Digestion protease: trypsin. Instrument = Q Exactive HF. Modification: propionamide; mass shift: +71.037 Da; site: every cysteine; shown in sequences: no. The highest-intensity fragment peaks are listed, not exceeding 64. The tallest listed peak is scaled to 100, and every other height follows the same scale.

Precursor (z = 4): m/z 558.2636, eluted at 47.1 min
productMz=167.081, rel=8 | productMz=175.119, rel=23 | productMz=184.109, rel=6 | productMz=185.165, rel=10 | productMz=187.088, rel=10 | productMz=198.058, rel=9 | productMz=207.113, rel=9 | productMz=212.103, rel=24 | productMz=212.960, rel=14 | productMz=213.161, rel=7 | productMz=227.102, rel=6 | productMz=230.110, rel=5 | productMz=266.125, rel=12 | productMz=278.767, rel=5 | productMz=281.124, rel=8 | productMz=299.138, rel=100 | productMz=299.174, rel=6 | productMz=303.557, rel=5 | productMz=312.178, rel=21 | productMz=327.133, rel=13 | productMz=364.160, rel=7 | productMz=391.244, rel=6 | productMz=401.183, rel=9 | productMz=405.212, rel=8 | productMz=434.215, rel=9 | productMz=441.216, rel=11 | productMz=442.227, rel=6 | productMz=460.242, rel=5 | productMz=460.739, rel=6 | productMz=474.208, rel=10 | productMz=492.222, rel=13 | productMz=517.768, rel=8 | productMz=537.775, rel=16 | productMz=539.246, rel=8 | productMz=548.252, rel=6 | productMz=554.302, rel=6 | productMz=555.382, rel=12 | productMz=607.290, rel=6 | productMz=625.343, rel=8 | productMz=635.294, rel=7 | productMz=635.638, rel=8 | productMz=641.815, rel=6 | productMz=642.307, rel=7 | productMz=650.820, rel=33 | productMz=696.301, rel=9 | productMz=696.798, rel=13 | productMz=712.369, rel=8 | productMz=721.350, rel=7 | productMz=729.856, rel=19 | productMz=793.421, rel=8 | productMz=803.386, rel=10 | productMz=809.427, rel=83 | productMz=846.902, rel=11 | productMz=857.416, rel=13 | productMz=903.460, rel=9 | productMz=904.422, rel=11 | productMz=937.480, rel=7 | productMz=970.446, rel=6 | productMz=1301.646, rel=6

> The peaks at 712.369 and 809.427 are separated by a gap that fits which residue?
The peaks are 97.058 apart, matching proline (P) with residue mass 97.053.

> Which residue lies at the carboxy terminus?
Arginine, i.e. R.

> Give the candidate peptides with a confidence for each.
YYPNSFSAPEHQPSALEHR [very strong]

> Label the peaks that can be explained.
299.138: a_2
809.427: y_7
650.820: y_11++
212.103: internal PN
175.119: y_1
312.178: y_2
729.856: y_13++
537.775: y_9++
327.133: b_2
266.125: internal HQ
846.902: y_15++
441.216: y_3
803.386: y_14++
434.215: y_11+++
625.343: y_5
712.369: y_6
405.212: y_7++
642.307: y_11-NH3++
635.294: y_17+++
364.160: internal PEH
721.350: y_13-NH3++
937.480: y_8
554.302: y_4
460.739: y_8-NH3++
227.102: internal PE
641.815: y_11-H2O++
184.109: internal PN-CO
460.242: y_8-H2O++

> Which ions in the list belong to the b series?
b2.